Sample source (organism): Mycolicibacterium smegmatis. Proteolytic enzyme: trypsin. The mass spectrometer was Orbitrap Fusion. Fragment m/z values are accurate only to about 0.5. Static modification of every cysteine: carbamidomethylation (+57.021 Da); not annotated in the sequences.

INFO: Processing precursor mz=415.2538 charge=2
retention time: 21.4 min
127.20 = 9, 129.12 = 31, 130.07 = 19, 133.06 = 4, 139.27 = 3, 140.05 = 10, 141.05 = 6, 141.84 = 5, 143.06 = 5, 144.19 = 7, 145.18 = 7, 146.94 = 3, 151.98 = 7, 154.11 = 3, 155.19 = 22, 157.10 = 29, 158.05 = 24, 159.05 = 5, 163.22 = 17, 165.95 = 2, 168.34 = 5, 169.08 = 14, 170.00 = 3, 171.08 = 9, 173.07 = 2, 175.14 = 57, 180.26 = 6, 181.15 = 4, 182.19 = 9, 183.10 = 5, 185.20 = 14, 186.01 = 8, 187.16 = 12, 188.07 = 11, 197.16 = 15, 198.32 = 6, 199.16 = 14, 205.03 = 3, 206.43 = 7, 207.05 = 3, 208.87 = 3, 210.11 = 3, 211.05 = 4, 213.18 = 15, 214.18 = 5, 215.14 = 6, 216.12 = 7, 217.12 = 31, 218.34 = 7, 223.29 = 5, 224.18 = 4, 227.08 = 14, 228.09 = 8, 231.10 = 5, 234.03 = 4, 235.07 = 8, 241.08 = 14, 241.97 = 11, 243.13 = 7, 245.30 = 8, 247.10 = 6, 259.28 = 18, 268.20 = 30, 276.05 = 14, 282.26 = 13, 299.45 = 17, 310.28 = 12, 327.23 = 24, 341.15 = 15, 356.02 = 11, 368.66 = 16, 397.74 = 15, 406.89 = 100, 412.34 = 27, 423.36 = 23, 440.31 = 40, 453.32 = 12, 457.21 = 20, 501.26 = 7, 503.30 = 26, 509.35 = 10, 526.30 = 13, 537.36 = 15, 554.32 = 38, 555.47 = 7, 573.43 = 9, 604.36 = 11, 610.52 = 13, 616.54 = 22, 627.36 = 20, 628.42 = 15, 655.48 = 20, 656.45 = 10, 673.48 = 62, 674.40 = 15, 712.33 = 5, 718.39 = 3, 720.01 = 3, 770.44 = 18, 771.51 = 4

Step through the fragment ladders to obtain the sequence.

Given a precursor m/z of 415.2538 and a charge of 2+, the neutral mass equals 828.493 Da.

y ions in order from the C-terminus, measured from water plus a proton (19.018):
y1 175.14: +156.12 = R
y2 276.05: +100.91 = T
y4 503.30: +227.25 = possibly A + R, or K/Q + V, or L/I + N
y5 616.54: +113.24 = L/I
y6 673.48: +56.94 = G
Remainder from the last y ion to MH+: 156.02 = R

Start at 1.007 (a proton) and follow the b series from the N-terminus:
b2 214.18: +213.17 = possibly G + R, or N + V
b3 327.23: +113.05 = L/I
b4 440.31: +113.08 = L/I
b5 554.32: +114.01 = N
b6 655.48: +101.16 = T
From: last b ion; to: whole peptide (MH+ - H2O); difference: 156.01 = R

It matches RGIINTR, which is 828.493 Da by calculation. These steps cannot tell L from I.

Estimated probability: 99%
What each peak is:
ion	m/z
y1+	175.14
y2+	276.05
y4+	503.30
y5+	616.54
y6+	673.48
b2+	214.18
b3+	327.23
b4+	440.31
b5+	554.32
b6+	655.48
y1-H2O+	157.10
b2-NH3+	197.16
b3-NH3+	310.28
b5-NH3+	537.36
a1+	129.12
b5+ M+1	555.47
b6+ M+1	656.45
y6+ M+1	674.40